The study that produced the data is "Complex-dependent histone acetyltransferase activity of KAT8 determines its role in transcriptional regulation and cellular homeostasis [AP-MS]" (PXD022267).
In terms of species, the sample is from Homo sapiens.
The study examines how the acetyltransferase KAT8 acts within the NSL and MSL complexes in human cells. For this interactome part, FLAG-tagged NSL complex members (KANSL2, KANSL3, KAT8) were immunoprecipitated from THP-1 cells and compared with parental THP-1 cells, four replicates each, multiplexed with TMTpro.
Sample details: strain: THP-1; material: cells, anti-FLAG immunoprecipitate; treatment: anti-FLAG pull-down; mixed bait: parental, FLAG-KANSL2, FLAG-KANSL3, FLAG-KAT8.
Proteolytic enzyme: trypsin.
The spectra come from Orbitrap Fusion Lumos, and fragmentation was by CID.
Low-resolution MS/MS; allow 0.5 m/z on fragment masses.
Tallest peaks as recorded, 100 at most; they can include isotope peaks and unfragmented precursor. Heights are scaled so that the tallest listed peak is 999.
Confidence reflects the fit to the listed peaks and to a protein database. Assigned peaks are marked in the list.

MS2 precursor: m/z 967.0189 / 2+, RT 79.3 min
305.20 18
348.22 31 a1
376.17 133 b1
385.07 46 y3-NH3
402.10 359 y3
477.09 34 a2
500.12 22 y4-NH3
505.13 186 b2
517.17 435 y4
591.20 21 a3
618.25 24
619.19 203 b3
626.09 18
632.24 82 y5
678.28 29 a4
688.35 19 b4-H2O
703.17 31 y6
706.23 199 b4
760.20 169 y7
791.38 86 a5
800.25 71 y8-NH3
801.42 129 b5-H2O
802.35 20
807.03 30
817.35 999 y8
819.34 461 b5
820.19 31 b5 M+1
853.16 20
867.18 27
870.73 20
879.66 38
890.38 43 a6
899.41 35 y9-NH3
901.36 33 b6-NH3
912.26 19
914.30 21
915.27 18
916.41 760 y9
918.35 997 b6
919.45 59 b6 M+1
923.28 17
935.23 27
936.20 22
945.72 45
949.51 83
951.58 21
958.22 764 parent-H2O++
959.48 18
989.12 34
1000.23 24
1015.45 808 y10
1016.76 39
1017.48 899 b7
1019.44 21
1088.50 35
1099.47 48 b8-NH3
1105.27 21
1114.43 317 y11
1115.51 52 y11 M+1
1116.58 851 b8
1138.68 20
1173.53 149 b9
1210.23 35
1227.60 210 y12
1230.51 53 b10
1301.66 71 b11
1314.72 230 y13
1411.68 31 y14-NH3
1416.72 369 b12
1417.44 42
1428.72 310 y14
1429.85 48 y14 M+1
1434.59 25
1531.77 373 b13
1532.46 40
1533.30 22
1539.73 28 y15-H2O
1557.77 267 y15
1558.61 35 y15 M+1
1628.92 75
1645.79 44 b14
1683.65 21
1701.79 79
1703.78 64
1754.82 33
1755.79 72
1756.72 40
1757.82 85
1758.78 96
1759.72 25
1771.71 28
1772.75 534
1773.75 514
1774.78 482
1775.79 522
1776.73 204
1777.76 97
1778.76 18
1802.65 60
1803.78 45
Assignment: [TMTpro]-AENSLVVVGGADDNLR (99%)
Mods: a TMTpro tag on the N-terminus | Molecular formula: C75[13C]7H138N22[15N]2O29 | Calculated monoisotopic mass: 1932.0237 Da | Precursor mass error: -0.2 ppm | Matched intensity: 75% | Source protein: KAT8 regulatory NSL complex subunit 3 (KANSL3, Q9P2N6) | Protein positions: 425-440